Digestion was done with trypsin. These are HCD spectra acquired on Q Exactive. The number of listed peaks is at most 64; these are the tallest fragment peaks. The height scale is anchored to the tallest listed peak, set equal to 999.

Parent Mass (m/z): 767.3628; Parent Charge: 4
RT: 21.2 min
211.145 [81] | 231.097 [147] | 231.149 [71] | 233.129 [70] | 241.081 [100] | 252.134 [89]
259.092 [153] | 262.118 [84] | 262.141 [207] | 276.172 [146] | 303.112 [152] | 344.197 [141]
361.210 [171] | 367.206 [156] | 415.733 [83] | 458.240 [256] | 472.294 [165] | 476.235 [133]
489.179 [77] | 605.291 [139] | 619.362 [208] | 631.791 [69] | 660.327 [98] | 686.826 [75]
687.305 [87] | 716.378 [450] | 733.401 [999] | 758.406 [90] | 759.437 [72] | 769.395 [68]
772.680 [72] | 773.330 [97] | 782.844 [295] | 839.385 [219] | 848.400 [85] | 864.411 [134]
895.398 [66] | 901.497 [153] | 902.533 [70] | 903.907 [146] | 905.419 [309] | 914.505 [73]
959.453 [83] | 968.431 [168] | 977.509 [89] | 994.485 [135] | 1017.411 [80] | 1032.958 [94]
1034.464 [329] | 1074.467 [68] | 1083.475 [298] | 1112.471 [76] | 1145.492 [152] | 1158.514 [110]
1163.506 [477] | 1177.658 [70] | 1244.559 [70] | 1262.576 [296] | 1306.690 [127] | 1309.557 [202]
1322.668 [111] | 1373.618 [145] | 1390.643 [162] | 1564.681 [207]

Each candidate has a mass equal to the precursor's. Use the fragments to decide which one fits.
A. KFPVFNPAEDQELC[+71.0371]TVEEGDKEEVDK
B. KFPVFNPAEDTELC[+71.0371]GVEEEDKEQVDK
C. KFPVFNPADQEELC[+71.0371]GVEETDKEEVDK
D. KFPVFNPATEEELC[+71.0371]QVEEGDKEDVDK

Choice D (KFPVFNPATEEELC[+71.0371]QVEEGDKEDVDK).

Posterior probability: 99%
Fragment ions: 262.14 y2 | 361.21 y3 | 476.24 y4 | 848.40 y7 | 905.42 y8 | 1034.46 y9 | 1163.51 y10 | 1262.58 y11 | 631.79 y11++ | 1390.64 y12 | 1564.68 y13 | 782.84 y13++ | 839.39 y14++ | 903.91 y15++ | 968.43 y16++ | 1032.96 y17++ | 1083.48 y18++ | 276.17 b2 | 472.29 b4 | 619.36 b5 | 733.40 b6 | 367.21 b6++ | 415.73 b7++ | 901.50 b8 | 864.41 b22+++ | 1145.49 y10-H2O | 1244.56 y11-H2O | 1373.62 y12-NH3 | 687.31 y12-NH3++ | 895.40 y15-NH3++ | 1074.47 y18-H2O++ | 716.38 b6-NH3 | 686.83 b12-NH3++ | 231.10 int. TE | 241.08 int. EE-H2O | 259.09 int. EE | 262.12 int. FN | 303.11 int. C[+71.0371]Q | 344.20 int. FPV | 458.24 int. PVFN